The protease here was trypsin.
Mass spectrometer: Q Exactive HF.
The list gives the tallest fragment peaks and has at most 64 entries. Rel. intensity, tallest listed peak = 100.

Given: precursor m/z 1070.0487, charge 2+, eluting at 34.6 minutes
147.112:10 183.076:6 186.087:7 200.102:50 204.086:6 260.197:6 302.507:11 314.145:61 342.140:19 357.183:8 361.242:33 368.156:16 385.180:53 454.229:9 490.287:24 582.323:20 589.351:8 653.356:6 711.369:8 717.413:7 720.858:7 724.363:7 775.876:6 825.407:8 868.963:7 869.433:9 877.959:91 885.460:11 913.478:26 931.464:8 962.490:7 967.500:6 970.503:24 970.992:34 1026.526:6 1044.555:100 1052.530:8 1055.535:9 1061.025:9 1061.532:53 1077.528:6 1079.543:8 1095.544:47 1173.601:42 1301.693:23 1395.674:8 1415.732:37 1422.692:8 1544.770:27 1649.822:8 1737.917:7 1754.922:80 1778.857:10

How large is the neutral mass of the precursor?
2138.083 Da; that is (m/z − 1.00728) times 2.

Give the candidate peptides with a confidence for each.
AQNAPIENKEPTEQVETIK [secure, 99%]

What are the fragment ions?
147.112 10 y(1)
183.076 6 b(2)-NH3
186.087 7 int NA
200.102 50 b(2)
204.086 6 ?
260.197 6 y(2)
302.507 11 ?
314.145 61 b(3)
342.140 19 ?
357.183 8 ?
361.242 33 y(3)
368.156 16 b(4)-NH3
385.180 53 b(4)
454.229 9 int PIEN
490.287 24 y(4)
582.323 20 int PIENK
589.351 8 y(5)
653.356 6 ?
711.369 8 int PIENKE
717.413 7 y(6)
720.858 7 ?
724.363 7 b(7)
775.876 6 b(14)^2
825.407 8 b(15)^2
868.963 7 y(15)-H2O^2
869.433 9 y(15)-NH3^2
877.959 91 y(15)^2
885.460 11 ?
913.478 26 y(16)^2
931.464 8 b(17)-H2O^2
962.490 7 ?
967.500 6 ?
970.503 24 y(17)^2
970.992 34 ?
1026.526 6 y(9)-H2O
1044.555 100 y(9)
1052.530 8 ?
1055.535 9 ?
1061.025 9 prec-H2O^2
1061.532 53 prec-NH3^2
1077.528 6 b(10)-H2O
1079.543 8 ?
1095.544 47 b(10)
1173.601 42 y(10)
1301.693 23 y(11)
1395.674 8 ?
1415.732 37 y(12)
1422.692 8 b(13)
1544.770 27 y(13)
1649.822 8 b(15)
1737.917 7 y(15)-NH3
1754.922 80 y(15)
1778.857 10 b(16)

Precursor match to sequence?
Theoretical m/z 1070.0500; mass error -1.3 ppm.

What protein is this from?
Uncharacterized protein (A0A7M7QIR7), residues 128 to 146 (shared; other genes: 1).

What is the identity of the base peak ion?
Assignment for m/z 1044.555: y(9), i.e. the last 9 residues (PTEQVETIK), charge 1+.

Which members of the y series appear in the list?
y1, y2, y3, y4, y5, y6, y9, y10, y11, y12, y13, y15, y16 and y17.